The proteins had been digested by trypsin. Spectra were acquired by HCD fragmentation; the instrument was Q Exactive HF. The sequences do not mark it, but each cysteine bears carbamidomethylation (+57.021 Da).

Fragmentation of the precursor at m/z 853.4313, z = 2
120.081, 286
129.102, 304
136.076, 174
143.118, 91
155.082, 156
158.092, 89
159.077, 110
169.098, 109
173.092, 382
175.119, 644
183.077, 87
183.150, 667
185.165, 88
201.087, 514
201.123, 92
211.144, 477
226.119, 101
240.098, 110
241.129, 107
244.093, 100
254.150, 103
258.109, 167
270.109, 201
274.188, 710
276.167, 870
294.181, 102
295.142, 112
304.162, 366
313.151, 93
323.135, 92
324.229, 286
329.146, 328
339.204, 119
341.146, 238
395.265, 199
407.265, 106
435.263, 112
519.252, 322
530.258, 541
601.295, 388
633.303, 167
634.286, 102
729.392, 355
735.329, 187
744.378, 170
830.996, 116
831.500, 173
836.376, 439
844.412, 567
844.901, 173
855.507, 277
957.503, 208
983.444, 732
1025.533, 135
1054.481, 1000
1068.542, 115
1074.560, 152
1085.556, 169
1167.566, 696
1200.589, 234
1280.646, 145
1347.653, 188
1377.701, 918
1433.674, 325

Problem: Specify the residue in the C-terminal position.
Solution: Arginine (R)

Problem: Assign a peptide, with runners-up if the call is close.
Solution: AEQPILAFTTDQDTR - probable, 90%

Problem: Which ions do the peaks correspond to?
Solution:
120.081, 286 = immonium F
129.102, 304 = n/a
136.076, 174 = n/a
143.118, 91 = n/a
155.082, 156 = n/a
158.092, 89 = y1-NH3
159.077, 110 = n/a
169.098, 109 = n/a
173.092, 382 = a2
175.119, 644 = y1
183.077, 87 = b2-H2O
183.150, 667 = internal-PI-CO
185.165, 88 = n/a
201.087, 514 = b2
201.123, 92 = n/a
211.144, 477 = internal-PI
226.119, 101 = internal-QP
240.098, 110 = internal-EQ-H2O
241.129, 107 = n/a
244.093, 100 = internal-DQ
254.150, 103 = n/a
258.109, 167 = internal-EQ
270.109, 201 = n/a
274.188, 710 = n/a
276.167, 870 = y2
294.181, 102 = n/a
295.142, 112 = n/a
304.162, 366 = n/a
313.151, 93 = n/a
323.135, 92 = n/a
324.229, 286 = internal-PIL
329.146, 328 = b3
339.204, 119 = internal-QPI
341.146, 238 = n/a
395.265, 199 = internal-PILA
407.265, 106 = n/a
435.263, 112 = n/a
519.252, 322 = y4
530.258, 541 = n/a
601.295, 388 = n/a
633.303, 167 = n/a
634.286, 102 = y5
729.392, 355 = n/a
735.329, 187 = y6
744.378, 170 = y13-H2O++
830.996, 116 = n/a
831.500, 173 = n/a
836.376, 439 = y7
844.412, 567 = prec-H2O++
844.901, 173 = n/a
855.507, 277 = n/a
957.503, 208 = n/a
983.444, 732 = y8
1025.533, 135 = n/a
1054.481, 1000 = y9
1068.542, 115 = n/a
1074.560, 152 = n/a
1085.556, 169 = n/a
1167.566, 696 = y10
1200.589, 234 = n/a
1280.646, 145 = y11
1347.653, 188 = n/a
1377.701, 918 = y12
1433.674, 325 = n/a

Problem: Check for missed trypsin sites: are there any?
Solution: Missed cleavages: none.

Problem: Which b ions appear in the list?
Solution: b2 and b3.